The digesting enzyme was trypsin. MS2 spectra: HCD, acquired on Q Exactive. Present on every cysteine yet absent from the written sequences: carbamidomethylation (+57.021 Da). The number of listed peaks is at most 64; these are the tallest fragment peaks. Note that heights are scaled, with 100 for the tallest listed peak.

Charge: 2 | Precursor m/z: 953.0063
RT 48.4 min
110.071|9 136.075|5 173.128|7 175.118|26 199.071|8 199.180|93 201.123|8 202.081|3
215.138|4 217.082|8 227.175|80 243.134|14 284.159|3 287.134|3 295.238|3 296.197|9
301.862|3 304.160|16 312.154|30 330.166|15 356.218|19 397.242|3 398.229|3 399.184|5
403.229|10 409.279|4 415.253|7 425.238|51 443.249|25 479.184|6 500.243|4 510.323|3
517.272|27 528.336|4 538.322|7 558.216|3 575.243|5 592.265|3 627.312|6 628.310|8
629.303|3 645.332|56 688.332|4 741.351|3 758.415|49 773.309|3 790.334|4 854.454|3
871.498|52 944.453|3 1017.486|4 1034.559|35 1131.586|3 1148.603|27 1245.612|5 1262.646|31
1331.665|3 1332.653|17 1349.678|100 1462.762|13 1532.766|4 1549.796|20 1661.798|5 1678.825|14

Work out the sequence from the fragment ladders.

The neutral mass is 1903.998 Da for the 2+ precursor at m/z 953.0063.

Beginning at water plus a proton (19.018), read the y ions from the C-terminus:
y1 175.118: +156.100 = R
y2 304.160: +129.042 = E
y3 403.229: +99.069 = V
y4 517.272: +114.043 = N
y5 645.332: +128.060 = Q
y6 758.415: +113.083 = L/I
y7 871.498: +113.083 = L/I
y8 1034.559: +163.061 = Y
y9 1148.603: +114.044 = N
y10 1262.646: +114.043 = N
y11 1349.678: +87.032 = S
y12 1462.762: +113.084 = L/I
y13 1549.796: +87.034 = S
y14 1678.825: +129.029 = E
Going from the last y ion to the whole peptide (MH+): 226.18 = a mass that would fit L/I + L/I

The b series is read from the N-terminus and starts from a proton (1.007):
b2 227.175: +226.168 = a mass that would fit L/I + L/I
b3 356.218: +129.043 = E
b4 443.249: +87.031 = S

From these steps alone: (226.168 Da)ESLSNNYLLQNVER. Any L could be I.

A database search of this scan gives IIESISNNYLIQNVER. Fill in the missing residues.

- II: calculated 226.168, observed 226.168
Total: 1904.000 Da calculated, 1903.998 Da from the precursor.

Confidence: 0.99
Peak annotations:
- y1, 175.118
- y2, 304.160
- y3, 403.229
- y4, 517.272
- y5, 645.332
- y6, 758.415
- y7, 871.498
- y8, 1034.559
- y9, 1148.603
- y10, 1262.646
- y11, 1349.678
- y12, 1462.762
- y13, 1549.796
- y14, 1678.825
- b2, 227.175
- b3, 356.218
- b4, 443.249
- y2-17, 287.134
- y4-17, 500.243
- y5-17, 628.310
- y9-17, 1131.586
- y10-17, 1245.612
- y11-18, 1331.665
- y11-17, 1332.653
- y13-17, 1532.766
- y14-17, 1661.798
- b4-18, 425.238
- b5-18, 538.322
- b9-17, 1017.486
- a2, 199.180
- a4, 415.253
- internal SI-28, 173.128
- internal ES-18, 199.071
- internal SI, 201.123
- internal SN, 202.081
- internal IE-28, 215.138
- internal ES, 217.082
- internal IE, 243.134
- internal IES-18, 312.154
- internal IES, 330.166
- internal SNNY, 479.184
- imm Y, 136.075